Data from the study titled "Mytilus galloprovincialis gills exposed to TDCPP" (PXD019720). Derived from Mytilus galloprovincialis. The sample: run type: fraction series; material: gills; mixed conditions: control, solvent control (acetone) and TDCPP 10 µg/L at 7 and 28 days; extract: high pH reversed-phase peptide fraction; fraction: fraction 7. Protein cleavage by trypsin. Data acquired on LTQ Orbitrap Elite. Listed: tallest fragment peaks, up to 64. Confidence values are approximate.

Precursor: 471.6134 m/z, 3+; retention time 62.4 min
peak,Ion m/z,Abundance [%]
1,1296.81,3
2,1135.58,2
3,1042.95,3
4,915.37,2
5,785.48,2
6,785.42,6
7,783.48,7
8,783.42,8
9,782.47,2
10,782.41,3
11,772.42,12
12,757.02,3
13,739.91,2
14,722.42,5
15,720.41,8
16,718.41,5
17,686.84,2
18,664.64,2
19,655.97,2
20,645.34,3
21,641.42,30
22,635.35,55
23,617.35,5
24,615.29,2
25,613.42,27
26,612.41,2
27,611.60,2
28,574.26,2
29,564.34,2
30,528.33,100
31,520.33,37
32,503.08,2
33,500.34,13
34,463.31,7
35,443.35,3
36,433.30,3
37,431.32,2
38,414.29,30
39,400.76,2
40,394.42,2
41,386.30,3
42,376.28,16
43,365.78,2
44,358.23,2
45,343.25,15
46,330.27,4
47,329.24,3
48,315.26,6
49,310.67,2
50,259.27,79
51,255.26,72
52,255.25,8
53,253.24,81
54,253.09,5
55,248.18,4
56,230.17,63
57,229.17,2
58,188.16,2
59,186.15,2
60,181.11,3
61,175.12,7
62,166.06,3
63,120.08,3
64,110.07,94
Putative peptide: (+229.16)-LANIHDGSK(+229.16)
Probability correct: 0.99
Modifications: a TMT 6/10/11-plex tag on the N-terminus and a TMT 6/10/11-plex tag on K9
Chemical formula: C56[13C]8H107N15[15N]2O18
Monoisotopic mass: 1411.8189 Da
Matched intensity: 58%
Source protein: Uncharacterized protein (MGAL_10B005308, A0A8B6FXV2)
Protein positions: 74-82
Protein's organism: Mytilus galloprovincialis
Neutral mass: 1411.818 Da
Fragment matches: imm H = 110.07, cleaved tag = 230.17, internal-HD = 253.09, a1 = 315.26, b1 = 343.25, y1 = 376.28, a2 = 386.30, b2 = 414.29, y2 = 463.31, a3 = 500.34, y3 = 520.33, b3 = 528.33, a4 = 613.42, y4-H2O = 617.35, y4 = 635.35, b4 = 641.42, y5 = 772.42